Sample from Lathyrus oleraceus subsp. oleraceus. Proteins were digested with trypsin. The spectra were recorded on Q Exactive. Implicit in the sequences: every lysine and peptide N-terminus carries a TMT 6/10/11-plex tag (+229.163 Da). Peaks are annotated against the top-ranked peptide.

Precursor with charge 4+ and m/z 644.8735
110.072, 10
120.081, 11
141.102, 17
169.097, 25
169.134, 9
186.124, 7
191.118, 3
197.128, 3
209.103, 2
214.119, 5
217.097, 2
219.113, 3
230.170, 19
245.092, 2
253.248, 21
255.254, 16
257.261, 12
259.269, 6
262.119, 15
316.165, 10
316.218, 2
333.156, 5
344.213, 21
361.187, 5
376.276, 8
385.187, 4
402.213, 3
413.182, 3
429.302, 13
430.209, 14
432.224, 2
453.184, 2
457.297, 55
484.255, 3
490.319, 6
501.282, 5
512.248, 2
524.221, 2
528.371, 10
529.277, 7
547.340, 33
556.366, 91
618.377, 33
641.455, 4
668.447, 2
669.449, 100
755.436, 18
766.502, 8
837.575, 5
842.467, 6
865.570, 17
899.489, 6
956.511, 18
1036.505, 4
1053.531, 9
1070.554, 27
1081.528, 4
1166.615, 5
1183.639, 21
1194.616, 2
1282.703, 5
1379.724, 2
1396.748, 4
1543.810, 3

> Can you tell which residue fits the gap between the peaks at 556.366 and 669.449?
Taking the difference yields 113.083, in agreement with leucine or isoleucine (L/I), residue mass 113.084.

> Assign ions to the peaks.
  110.072 immonium H
  120.081 immonium F
  141.102 int(PA-CO)
  169.097 int(PA)
  169.134 int(PV-CO)
  186.124 int(NV-CO)
  191.118 int(AF-CO)
  197.128 int(PV)
  209.103 int(HA)
  214.119 int(NV)
  219.113 int(AF)
  230.170 tag ion
  262.119 int(FN)
  316.165 int(PAF)
  316.218 a1
  333.156 int(AFN)
  344.213 b1
  361.187 int(FNV)
  376.276 y1
  429.302 a2
  430.209 int(PAFN)
  432.224 int(AFNV)
  457.297 b2
  490.319 y2
  528.371 a3
  529.277 int(PAFNV)
  547.340 y3
  556.366 b3
  618.377 y4
  641.455 a4
  669.449 b4
  755.436 y5
  766.502 b5
  837.575 a6
  842.467 y6
  865.570 b6
  899.489 y7
  956.511 y8
  1053.531 y9-NH3
  1070.554 y9
  1166.615 y10-NH3
  1183.639 y10
  1282.703 y11
  1379.724 y12-NH3
  1396.748 y12
  1543.810 y13

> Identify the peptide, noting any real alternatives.
NLVLPVPAFNVINGGSHAGNK
Est. probability: 0.99

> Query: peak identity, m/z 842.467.
m/z 842.467: y6, the last 6 residues (SHAGNK), charge 1+.

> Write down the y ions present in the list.
y1, y2, y3, y4, y5, y6, y7, y8, y9, y10, y11, y12 and y13.

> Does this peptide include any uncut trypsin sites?
Count: 0.